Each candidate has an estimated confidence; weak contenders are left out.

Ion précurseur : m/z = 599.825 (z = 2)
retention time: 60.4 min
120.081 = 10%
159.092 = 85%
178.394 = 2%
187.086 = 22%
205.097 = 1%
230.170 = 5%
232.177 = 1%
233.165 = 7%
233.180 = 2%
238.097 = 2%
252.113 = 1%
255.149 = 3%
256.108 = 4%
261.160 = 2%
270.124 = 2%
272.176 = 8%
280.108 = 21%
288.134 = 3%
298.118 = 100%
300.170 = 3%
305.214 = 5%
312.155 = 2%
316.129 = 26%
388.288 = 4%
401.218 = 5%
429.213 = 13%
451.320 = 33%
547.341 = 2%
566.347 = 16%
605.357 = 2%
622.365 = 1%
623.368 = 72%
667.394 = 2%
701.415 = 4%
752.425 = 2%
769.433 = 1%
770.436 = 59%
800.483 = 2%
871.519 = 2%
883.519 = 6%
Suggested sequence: [Acetyl]-SWLFGDK[TMTpro] [99%]
PTMs: acetylation on the N-terminus and a TMTpro tag on K7; Elemental formula: C51[13C]7H84N10[15N]2O15; Calculated monoisotopic mass: 1197.6355 Da; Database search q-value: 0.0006; Source protein: Mitochondrial import inner membrane translocase subunit TIM23 (TIM23, P32897); Position in protein: 2-8; Organism: Saccharomyces cerevisiae; Measured neutral mass: 1197.635 Da
Fragment assignments: 298.118 [b2-18] | 159.092 [imm(W)] | 623.368 [y3] | 770.436 [y4] | 451.320 [y1] | 316.129 [b2] | 566.347 [y2] | 429.213 [b3] | 120.081 [imm(F)] | 272.176 [internal WL-28] | 233.165 [internal LF-28] | 883.519 [y5] | 305.214 [cleaved tag] | 401.218 [a3] | 300.170 [internal WL] | 288.134 [a2] | 752.425 [y4-18] | 605.357 [y3-18] | 261.160 [internal LF] | 205.097 [internal FG]

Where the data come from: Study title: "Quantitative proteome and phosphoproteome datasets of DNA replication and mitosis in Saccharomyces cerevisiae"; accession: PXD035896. Sample from Saccharomyces cerevisiae. Sample details: strain: W303; material: cells; genotype: wild type; medium: YEPD (yeast extract, peptone, glucose); method: TMT isobaric labelling. The proteins were cleaved with trypsin. Fragmentation by HCD.